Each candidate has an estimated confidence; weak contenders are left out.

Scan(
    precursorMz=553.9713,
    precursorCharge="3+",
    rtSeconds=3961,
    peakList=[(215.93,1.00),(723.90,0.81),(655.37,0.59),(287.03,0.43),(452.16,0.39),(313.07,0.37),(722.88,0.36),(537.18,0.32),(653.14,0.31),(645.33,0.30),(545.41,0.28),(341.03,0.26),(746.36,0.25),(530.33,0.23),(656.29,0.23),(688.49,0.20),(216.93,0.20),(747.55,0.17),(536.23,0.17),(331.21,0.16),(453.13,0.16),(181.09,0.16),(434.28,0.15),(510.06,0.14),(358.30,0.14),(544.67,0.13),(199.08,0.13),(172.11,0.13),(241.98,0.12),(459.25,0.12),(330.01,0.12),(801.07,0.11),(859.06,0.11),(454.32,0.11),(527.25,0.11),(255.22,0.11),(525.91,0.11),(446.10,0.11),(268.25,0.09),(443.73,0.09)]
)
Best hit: SQDDVQKLTDAAIKK
Probability: 99%
Mods: none
Formula: C70H122N20O26
Intensity explained: 34%
Bonds covered: 8 of 14
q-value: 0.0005
Protein match: Ribosome-recycling factor (frr, P0A807)
Location: 156-170
Organism: Escherichia coli
Observed mass: 1658.892 Da
Ions assigned: b2 at 215.93 | b3-H2O at 313.07 | y13^2+ at 722.88 | y6 at 645.33 | y7 at 746.36 | y5 at 530.33 | b3 at 331.21 | b2-NH3 at 199.08 | y4 at 459.25 | y9^3+ at 330.01 | b5-H2O at 527.25 | b4 at 446.10

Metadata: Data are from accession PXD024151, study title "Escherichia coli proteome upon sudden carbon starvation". organism=Escherichia coli. Sample details: material: cells. Proteins were proteolysed with trypsin. Instrument: LTQ Orbitrap Elite, CID. MS2 resolution: low (0.5 m/z tolerance).